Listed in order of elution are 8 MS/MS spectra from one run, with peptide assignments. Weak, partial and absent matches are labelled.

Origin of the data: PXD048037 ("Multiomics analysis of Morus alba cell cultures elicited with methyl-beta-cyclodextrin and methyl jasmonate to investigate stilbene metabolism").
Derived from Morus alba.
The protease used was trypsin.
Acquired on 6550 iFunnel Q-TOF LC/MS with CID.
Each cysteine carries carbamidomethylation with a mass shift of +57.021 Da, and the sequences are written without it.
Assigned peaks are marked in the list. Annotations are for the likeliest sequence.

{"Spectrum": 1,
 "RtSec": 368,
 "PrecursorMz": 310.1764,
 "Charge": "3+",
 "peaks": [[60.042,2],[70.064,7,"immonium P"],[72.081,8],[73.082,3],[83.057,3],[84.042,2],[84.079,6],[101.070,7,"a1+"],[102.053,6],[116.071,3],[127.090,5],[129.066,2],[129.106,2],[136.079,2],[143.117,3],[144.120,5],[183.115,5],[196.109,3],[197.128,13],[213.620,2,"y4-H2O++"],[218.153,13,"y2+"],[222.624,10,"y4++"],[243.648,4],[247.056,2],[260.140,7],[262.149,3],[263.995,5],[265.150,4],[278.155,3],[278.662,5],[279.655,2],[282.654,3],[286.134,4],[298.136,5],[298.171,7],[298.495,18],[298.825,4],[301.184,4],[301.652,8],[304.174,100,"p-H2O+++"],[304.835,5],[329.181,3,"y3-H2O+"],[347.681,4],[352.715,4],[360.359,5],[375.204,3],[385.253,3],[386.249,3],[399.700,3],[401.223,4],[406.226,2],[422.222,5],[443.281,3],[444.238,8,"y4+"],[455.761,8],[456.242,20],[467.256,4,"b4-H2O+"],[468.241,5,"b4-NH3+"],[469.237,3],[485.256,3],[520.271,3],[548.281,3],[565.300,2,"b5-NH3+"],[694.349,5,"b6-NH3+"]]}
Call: QIKDPEAK, uncertain

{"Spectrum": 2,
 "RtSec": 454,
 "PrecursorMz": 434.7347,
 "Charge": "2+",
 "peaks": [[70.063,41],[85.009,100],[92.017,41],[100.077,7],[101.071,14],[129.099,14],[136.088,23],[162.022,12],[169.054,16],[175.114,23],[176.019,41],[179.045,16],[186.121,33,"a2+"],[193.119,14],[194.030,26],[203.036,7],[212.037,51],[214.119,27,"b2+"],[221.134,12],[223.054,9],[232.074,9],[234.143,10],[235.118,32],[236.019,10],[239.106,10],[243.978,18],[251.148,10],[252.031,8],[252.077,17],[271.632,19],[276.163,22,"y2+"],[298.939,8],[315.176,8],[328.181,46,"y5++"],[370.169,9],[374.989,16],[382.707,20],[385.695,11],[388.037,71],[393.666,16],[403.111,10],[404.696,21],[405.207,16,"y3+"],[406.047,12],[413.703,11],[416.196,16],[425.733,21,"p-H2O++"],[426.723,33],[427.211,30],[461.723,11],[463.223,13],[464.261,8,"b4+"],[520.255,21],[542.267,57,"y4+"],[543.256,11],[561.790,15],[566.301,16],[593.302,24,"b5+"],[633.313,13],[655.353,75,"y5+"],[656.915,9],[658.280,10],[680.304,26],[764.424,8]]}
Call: NVLHETR, probable
Molecular formula: C36H61N13O12 | Mass error: -1.6 ppm | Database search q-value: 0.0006

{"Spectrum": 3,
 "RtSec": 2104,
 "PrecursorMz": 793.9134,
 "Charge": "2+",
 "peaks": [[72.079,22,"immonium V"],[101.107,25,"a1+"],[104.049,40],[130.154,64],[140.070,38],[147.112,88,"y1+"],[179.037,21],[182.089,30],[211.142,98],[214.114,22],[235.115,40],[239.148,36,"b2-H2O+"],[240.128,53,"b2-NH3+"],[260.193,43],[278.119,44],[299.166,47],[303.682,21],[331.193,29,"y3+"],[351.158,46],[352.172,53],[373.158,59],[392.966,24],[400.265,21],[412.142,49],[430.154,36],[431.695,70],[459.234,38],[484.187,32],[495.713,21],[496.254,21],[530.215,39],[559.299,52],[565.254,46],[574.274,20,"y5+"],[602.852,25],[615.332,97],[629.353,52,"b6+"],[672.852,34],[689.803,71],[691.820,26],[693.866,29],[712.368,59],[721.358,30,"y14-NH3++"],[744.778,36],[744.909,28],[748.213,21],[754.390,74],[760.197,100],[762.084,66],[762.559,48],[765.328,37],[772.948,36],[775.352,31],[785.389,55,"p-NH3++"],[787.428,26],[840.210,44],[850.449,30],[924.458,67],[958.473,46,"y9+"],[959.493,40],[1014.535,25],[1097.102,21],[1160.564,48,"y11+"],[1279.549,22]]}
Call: KQAVMAIGVDDQPSK, probable
Molecular formula: C67H115N19O23S | Mass error: -0.7 ppm | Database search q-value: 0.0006

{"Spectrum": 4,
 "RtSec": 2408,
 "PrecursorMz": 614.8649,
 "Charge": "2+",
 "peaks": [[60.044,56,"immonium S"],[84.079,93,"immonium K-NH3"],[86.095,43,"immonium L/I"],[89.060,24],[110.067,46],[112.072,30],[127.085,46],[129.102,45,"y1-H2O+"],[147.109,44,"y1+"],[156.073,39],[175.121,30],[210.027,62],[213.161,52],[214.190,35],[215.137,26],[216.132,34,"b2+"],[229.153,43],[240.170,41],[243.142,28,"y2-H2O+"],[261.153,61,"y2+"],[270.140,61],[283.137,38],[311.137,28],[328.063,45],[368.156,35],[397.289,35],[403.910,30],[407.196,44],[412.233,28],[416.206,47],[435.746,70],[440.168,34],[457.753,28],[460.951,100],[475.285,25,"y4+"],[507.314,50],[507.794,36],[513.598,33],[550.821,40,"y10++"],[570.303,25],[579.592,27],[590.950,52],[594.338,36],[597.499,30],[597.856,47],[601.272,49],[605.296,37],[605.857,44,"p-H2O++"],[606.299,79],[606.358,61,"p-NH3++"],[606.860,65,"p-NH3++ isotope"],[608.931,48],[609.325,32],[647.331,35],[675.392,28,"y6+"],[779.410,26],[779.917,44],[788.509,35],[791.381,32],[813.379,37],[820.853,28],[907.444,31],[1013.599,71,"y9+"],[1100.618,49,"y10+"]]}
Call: KSPQLSLTLNK, secure
Molecular formula: C54H97N15O17 | Mass error: -2.8 ppm | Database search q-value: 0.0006

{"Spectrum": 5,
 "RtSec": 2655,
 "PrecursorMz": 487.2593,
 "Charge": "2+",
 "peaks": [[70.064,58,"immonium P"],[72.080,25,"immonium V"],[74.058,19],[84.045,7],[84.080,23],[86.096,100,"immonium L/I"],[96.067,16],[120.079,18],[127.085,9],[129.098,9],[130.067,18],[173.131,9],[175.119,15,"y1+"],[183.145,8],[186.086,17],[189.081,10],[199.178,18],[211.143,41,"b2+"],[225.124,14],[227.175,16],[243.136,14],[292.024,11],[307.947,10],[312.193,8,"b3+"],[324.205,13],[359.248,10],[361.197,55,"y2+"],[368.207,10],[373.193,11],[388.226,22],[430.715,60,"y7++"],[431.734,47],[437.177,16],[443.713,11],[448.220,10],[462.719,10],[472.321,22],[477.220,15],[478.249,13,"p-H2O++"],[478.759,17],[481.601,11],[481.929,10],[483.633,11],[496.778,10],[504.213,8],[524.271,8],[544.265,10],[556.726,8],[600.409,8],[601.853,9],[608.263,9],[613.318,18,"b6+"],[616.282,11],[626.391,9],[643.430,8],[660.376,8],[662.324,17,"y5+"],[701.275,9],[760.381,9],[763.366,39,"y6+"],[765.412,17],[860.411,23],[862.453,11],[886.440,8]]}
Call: LPTSVDWR, secure
Molecular formula: C44H68N12O13 | Mass error: +1.2 ppm | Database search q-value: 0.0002

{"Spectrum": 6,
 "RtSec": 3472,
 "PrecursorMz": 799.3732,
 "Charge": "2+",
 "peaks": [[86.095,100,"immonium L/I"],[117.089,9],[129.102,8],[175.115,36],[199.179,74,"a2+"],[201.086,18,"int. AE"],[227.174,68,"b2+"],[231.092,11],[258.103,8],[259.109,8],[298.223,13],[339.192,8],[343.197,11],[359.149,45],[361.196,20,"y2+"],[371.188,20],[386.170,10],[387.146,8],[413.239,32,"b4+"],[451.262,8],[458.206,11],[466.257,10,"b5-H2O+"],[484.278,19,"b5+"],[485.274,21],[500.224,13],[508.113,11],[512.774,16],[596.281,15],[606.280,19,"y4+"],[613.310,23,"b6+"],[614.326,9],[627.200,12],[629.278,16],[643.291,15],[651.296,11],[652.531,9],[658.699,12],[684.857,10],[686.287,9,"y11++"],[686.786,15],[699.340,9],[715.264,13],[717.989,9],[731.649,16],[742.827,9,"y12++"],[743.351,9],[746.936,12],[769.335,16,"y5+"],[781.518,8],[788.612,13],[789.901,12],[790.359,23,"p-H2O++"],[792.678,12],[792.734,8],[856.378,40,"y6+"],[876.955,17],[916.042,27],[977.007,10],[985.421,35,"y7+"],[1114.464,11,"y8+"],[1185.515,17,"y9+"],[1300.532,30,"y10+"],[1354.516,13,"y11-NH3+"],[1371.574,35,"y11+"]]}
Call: LIADAEESYNMWR, secure
Molecular formula: C70H104N18O23S | Mass error: +4.8 ppm | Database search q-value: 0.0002

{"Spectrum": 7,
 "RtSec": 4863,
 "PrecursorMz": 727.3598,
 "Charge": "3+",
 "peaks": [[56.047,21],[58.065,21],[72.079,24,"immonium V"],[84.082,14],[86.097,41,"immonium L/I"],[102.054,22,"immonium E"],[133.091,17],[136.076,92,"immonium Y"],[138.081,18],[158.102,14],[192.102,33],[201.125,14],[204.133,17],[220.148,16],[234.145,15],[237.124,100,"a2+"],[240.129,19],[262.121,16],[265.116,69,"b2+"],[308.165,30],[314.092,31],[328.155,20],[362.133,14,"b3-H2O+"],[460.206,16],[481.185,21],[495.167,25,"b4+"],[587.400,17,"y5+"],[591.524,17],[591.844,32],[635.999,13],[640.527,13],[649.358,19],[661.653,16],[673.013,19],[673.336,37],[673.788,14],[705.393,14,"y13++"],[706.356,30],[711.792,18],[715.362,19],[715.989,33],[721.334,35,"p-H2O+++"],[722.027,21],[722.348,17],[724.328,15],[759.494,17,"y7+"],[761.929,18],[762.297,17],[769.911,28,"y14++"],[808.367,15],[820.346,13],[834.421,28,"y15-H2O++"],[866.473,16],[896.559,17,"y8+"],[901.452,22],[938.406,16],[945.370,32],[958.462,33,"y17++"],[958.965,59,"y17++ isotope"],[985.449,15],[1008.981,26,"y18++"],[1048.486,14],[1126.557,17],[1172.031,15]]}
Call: YTDDM[Oxidation]ELDDAVHTAILTLK, probable
Molecular formula: C94H150N22O35S | Mass error: +10.1 ppm | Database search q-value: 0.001

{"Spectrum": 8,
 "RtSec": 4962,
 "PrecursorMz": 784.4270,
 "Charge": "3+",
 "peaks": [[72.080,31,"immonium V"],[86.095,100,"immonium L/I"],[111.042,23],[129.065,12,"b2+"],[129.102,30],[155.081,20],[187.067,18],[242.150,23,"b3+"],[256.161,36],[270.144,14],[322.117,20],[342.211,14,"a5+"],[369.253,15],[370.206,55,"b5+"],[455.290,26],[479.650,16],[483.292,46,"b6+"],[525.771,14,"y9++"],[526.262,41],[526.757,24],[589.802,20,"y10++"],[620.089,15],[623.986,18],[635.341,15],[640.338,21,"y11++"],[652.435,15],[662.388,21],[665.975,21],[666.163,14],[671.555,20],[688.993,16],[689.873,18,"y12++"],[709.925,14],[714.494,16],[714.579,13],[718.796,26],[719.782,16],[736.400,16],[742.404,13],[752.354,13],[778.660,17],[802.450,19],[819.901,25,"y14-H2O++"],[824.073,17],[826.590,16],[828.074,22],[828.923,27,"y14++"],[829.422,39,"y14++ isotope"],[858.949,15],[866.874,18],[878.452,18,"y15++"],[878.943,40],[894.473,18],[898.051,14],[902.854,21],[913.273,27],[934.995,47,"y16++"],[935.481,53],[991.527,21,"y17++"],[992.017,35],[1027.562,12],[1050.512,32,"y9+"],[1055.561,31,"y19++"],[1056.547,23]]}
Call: GALGALLVYDVTKPTTFENVSR, probable
Molecular formula: C106H171N27O33 | Mass error: +2.5 ppm | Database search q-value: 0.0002